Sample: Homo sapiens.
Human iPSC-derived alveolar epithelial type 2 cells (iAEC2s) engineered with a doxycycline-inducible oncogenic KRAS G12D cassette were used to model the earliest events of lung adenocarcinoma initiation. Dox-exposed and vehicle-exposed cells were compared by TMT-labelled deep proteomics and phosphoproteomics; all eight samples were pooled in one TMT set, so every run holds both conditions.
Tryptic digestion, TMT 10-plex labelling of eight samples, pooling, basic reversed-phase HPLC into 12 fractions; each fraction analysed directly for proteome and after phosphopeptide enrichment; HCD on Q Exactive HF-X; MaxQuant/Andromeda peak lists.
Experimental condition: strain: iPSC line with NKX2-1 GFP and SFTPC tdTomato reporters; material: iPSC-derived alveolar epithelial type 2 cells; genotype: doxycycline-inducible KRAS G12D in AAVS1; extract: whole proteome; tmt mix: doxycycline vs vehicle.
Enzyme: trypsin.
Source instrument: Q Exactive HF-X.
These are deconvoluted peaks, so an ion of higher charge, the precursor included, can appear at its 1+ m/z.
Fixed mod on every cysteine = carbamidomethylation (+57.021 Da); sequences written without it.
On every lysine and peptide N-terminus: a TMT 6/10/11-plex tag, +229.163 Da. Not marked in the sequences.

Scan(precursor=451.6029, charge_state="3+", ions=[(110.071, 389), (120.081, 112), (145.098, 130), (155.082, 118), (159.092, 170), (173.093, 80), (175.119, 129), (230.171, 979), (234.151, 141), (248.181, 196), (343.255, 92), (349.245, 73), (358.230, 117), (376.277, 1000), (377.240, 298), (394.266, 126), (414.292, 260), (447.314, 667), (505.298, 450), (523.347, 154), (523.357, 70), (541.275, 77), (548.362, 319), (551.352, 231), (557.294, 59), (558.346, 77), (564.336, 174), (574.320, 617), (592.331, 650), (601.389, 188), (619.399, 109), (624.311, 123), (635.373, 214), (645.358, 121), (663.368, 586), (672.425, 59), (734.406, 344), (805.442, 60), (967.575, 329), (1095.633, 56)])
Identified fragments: {"F immonium": 120.08, "int. AT-CO": 145.10, "int. AT-H2O": 155.08, "int. AT": 173.09, "tag ion": 230.17, "a_1": 349.25, "y_1": 376.28, "b_1": 377.24, "y_2": 447.31, "b_2": 505.30, "y_3": 548.36, "a_3": 564.34, "b_3-H2O": 574.32, "b_3": 592.33, "y_4-H2O": 601.39, "y_4": 619.40, "a_4": 635.37, "b_4-H2O": 645.36, "b_4": 663.37, "y_5-H2O": 672.43, "b_5": 734.41, "b_6": 805.44}
Plausible peptides:
1. FQSAAATAK, 0.99
Molecular formula: C55[13C]8H103N13[15N]2O17 | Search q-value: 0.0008 | From protein: Splicing regulator ARVCF (ARVCF, O00192) | Species: Homo sapiens | Measured neutral mass: 1351.787 Da | Order not fixed by the main ion series: none